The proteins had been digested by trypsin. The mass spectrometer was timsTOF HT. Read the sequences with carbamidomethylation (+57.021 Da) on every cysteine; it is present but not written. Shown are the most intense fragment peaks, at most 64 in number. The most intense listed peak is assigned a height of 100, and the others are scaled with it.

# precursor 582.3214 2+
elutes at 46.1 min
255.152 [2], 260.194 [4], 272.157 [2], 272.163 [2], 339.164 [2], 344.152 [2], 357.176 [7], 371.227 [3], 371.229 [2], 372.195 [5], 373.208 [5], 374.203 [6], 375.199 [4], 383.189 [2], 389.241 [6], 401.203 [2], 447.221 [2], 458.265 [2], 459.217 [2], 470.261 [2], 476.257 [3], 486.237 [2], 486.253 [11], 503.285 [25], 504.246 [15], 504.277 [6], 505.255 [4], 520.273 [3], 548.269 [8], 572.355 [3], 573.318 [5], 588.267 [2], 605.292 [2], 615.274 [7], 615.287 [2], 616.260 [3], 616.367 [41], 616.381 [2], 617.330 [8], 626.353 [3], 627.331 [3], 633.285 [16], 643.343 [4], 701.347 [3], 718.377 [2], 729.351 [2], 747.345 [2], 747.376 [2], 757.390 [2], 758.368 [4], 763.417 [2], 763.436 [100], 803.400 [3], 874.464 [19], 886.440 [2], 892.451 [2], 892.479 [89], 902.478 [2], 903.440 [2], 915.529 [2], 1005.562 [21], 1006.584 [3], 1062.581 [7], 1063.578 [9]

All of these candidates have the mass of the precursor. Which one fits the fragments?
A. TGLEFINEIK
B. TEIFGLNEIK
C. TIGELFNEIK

A
Per candidate, the matched b and y ions number 11 for A, 6 for B and 8 for C.

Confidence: confident, 99%
Ions assigned: 260.194 y2, 389.241 y3, 503.285 y4, 616.367 y5, 763.436 y6, 892.479 y7, 1005.562 y8, 1062.581 y9, 272.163 b3, 401.203 b4, 548.269 b5, 371.229 y3-H2O, 486.253 y4-NH3, 874.464 y7-H2O, 383.189 b4-H2O, 643.343 b6-H2O, 757.390 b7-H2O, 758.368 b7-NH3, 886.440 b8-H2O, 373.208 a4, 520.273 a5, 573.318 precursor-H2O++, 339.164 internal-INE-H2O, 357.176 internal-INE, 447.221 internal-GLEF, 470.261 internal-INEI, 504.246 internal-EFIN, 1063.578 y9 13C